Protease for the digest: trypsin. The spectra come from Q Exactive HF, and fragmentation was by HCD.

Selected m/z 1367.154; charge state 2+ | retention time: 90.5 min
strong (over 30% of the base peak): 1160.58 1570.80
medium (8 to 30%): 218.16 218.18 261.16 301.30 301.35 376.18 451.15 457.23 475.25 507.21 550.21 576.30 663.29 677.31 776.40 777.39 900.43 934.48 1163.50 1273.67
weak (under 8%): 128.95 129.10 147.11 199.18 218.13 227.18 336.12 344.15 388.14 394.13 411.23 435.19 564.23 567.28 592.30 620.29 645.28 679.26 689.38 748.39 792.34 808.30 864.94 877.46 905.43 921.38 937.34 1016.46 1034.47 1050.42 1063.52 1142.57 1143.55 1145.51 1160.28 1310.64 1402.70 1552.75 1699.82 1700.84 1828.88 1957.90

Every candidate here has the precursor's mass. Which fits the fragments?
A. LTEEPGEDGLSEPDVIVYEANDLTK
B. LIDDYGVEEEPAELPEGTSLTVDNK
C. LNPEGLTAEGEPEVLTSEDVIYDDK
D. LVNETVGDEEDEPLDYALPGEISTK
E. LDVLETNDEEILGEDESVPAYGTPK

LIDDYGVEEEPAELPEGTSLTVDNK, choice B.

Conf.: almost certain, 99%
Peak labels: [(1160.58, "y11"), (1570.80, "y15"), (576.30, "y5"), (1273.67, "y12"), (376.18, "y3"), (934.48, "y9"), (261.16, "y2"), (475.25, "y4"), (457.23, "b4"), (1163.50, "b10"), (677.31, "b6"), (451.15, "internal DDYG"), (507.21, "internal IDDY"), (777.39, "y15-NH3++"), (1034.47, "b9"), (199.18, "a2"), (689.38, "y6"), (1699.82, "y16"), (1143.55, "y11-NH3"), (411.23, "internal PAEL"), (394.13, "internal DDY"), (1957.90, "b18"), (905.43, "b8"), (592.30, "a5"), (435.19, "internal DYGV"), (129.10, "y1-H2O"), (336.12, "internal DYG"), (1402.70, "y13"), (1145.51, "b10-H2O"), (1828.88, "y17"), (877.46, "y8"), (620.29, "b5"), (1142.57, "y11-H2O"), (227.18, "b2"), (344.15, "internal IDD"), (388.14, "internal EEE"), (1016.46, "b9-H2O"), (1063.52, "y10"), (147.11, "y1")]